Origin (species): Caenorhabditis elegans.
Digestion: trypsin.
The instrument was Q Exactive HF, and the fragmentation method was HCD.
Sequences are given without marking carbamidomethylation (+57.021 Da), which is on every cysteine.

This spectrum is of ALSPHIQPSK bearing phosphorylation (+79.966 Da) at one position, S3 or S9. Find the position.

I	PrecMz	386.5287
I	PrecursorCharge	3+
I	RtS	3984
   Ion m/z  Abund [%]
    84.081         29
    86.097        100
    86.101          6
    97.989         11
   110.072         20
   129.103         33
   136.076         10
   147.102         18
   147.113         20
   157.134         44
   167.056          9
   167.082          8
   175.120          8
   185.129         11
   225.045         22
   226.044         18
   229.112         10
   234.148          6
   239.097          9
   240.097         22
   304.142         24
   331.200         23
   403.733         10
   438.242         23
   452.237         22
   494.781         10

The modification must be on S3, not on S9, to fit y2 at 234.148, y3 at 331.200 and y7²⁺ at 403.733. Answer: S3 (ALS[Phospho]PHIQPSK).

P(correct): 99%
Assigned peaks: 84.081 is imm. K-NH3 | 86.097 is imm. L/I | 110.072 is imm. H | 129.103 is y1-H2O | 147.113 is y1 | 157.134 is a2 | 185.129 is b2 | 234.148 is y2 | 331.200 is y3 | 403.733 is y7²⁺ | 438.242 is y8-H3PO4²⁺ | 494.781 is y9-H3PO4²⁺